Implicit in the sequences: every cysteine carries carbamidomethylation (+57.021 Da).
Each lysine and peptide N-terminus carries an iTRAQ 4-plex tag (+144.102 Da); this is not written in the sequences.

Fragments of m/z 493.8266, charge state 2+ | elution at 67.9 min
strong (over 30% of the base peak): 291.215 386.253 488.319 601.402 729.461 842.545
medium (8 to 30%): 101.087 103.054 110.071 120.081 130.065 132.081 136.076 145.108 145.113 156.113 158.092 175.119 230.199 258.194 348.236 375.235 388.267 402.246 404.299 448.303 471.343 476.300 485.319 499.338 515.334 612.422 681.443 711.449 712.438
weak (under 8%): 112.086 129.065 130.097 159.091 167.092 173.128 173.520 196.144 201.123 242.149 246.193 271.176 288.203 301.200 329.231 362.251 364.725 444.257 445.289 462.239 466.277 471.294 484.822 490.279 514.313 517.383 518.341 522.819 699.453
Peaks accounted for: 112.086 R-NH3 immonium, 145.108 whole tag, 158.092 y1-NH3, 173.128 LS-CO internal, 175.119 y1, 201.123 LS internal, 230.199 a1, 242.149 QI internal, 258.194 b1, 271.176 y2-NH3, 288.203 y2, 375.235 y3, 386.253 b2, 471.294 y4-NH3, 471.343 a3, 484.822 parent-H2O 2+, 485.319 parent-NH3 2+, 488.319 y4, 499.338 b3, 601.402 y5, 612.422 b4, 681.443 b5-H2O, 699.453 b5, 711.449 y6-H2O, 712.438 y6-NH3, 729.461 y6
Putative IDs: {"LQILSLR": 0.99}
Chemical formula: C42[13C]3H83N12[15N]O11
Mass error: -2.0 ppm
Matched intensity: 53%
Organism: Homo sapiens
Neutral mass: 985.639 Da
Residues whose order the peaks leave open: none

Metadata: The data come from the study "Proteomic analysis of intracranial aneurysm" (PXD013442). Sample organism: Homo sapiens. Sample conditions: material: brain vessel tissue; groups in itraq mix: control and three intracranial aneurysm subgroups (pooled). The digesting enzyme was trypsin. MS instrument: LTQ Orbitrap | fragmentation: HCD.